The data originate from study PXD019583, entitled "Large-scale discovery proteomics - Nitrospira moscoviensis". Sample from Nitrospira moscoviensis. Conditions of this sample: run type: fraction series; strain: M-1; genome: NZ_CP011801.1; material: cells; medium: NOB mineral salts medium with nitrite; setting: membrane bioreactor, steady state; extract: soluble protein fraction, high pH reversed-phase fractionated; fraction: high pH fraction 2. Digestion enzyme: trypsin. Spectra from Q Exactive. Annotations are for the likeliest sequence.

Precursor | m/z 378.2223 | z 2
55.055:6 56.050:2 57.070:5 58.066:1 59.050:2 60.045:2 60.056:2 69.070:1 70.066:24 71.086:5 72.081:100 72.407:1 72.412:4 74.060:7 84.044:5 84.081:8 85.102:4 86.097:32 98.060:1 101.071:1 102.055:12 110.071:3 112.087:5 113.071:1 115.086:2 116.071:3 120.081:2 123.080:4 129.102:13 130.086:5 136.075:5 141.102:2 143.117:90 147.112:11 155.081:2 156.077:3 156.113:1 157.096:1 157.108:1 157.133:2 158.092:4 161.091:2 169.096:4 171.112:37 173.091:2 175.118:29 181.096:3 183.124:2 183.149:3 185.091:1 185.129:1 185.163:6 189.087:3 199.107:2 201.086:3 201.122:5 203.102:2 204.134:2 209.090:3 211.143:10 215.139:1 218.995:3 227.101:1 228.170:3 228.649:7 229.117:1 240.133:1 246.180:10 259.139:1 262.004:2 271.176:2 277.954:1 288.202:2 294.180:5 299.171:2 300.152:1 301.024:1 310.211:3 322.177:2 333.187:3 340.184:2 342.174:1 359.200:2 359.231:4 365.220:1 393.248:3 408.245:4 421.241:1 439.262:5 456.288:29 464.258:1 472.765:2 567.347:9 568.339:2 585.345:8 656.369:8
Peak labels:
| m/z | ion |
|---|---|
| 175.118 | y1 |
| 288.202 | y2 |
| 456.288 | y4 |
| 228.649 | y4²⁺ |
| 656.369 | y6 |
| 171.112 | b2 |
| 300.152 | b3 |
| 157.108 | y1-H2O |
| 158.092 | y1-NH3 |
| 271.176 | y2-NH3 |
| 439.262 | y4-NH3 |
| 143.117 | a2 |
| 141.102 | internal-PA-CO |
| 157.133 | internal-AI-CO |
| 169.096 | internal-PA |
| 173.091 | internal-AE-CO |
| 185.129 | internal-AI |
| 199.107 | internal-EP-CO |
| 201.086 | internal-AE |
| 209.090 | internal-EP-H2O |
| 227.101 | internal-EP |
| 70.066 | imm(P) |
| 72.081 | imm(V) |
| 84.044 | imm(E-H2O) |
| 86.097 | imm(L/I) |
| 102.055 | imm(E) |
| 112.087 | imm(R-NH3) |
Potential peptides: {"VAEPAIR": "90%"}
Elemental formula: C33H58N10O10 | Precursor error: -4.9 ppm | Explained intensity: 64% | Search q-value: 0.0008 | From protein: Lon protease (lon, A0A0K2GGH6) | Position in protein: 536-542 | Measured neutral mass: 754.430 Da